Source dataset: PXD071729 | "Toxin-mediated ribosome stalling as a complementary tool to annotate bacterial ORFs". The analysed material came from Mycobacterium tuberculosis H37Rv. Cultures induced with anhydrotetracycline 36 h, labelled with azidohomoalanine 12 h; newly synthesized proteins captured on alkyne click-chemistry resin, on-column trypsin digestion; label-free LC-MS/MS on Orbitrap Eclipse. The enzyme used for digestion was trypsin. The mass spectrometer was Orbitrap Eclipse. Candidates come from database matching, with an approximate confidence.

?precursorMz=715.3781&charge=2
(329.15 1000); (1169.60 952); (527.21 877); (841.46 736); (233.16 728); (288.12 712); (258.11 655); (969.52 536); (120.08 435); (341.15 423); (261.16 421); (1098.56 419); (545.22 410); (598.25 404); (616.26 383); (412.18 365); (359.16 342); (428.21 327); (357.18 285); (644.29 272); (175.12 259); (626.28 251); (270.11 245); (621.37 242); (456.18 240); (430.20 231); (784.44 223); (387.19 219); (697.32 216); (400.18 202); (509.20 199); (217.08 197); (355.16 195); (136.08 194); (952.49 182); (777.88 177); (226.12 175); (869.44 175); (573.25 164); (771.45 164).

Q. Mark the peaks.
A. 175.12 (y1+ +R) | 621.37 (y5+) | 784.44 (y6+ +Y) | 841.46 (y7+ +G) | 969.52 (y8+ +Q) | 1098.56 (y9+ +E) | 1169.60 (y10+ +A) | 261.16 (b2+ +FL) | 952.49 (y8-NH3+) | 233.16 (a2+) | 329.15 (int(AEQ)) | 120.08 (imm(F)) | 136.08 (imm(Y))

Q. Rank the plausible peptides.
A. FLAEQGYGYIIR
Assignment confidence: near certain
Not ruled out: none

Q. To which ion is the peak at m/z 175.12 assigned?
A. The peak at m/z 175.12 comes from y1+, that is, the last residue (R), charge 1+.

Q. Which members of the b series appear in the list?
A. b2.

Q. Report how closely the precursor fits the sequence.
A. The theoretical value, m/z 715.3774, yields a relative error of +1.0 ppm.